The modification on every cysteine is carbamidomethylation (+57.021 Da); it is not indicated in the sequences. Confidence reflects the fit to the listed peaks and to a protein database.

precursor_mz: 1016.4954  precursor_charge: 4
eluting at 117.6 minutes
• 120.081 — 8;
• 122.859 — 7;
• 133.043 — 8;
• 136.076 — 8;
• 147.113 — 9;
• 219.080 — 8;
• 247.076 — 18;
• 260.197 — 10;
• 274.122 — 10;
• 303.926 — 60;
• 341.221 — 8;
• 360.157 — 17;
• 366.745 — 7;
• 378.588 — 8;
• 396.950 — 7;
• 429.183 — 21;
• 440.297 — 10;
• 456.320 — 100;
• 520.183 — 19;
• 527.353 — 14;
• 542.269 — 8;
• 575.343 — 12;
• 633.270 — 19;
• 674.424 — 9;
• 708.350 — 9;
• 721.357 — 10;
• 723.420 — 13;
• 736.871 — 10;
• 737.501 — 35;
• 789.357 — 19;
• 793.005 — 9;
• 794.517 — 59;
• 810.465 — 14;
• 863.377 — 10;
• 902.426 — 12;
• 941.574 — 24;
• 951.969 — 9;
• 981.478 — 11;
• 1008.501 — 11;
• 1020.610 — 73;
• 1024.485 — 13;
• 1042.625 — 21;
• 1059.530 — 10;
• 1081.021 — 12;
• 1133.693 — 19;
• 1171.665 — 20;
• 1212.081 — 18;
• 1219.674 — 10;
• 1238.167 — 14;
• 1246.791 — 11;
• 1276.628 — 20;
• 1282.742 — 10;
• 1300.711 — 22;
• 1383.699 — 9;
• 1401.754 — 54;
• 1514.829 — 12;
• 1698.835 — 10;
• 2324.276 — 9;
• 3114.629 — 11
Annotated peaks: F immonium 120.08, C(cam) immonium 133.04, Y immonium 136.08, b4 440.30, b6 723.42, b7 810.47, b16++ 951.97, b17++ 1008.50, y18++ 1024.49, y19++ 1081.02, y11 1219.67
Peptide matches:
1. LRGLPWSCSIEDVQNFLSDCTIHDGVAGVHFIYTR (confidence 60%)

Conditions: The sample was obtained from Mus musculus. Digestion protease: trypsin. Run on Q Exactive HF-X, fragmented with HCD.